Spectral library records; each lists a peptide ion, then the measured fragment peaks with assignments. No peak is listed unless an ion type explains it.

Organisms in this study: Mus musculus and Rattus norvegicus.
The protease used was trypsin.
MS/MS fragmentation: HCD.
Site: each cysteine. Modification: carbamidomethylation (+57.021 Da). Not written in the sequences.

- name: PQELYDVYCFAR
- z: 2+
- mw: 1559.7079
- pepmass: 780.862
#mass | Abund | ion
101.071 | 12 | imm Q
120.081 | 27 | imm F
136.076 | 100 | imm Y
175.118 | 23 | y_1
198.124 | 11 | a_2
226.118 | 32 | b_2
355.160 | 25 | b_3
468.244 | 9 | b_4
716.318 | 11 | y_5
815.383 | 19 | y_6
930.404 | 23 | y_7
1093.474 | 27 | y_8
1206.559 | 18 | y_9
1335.611 | 24 | y_10
Posterior probability: 99%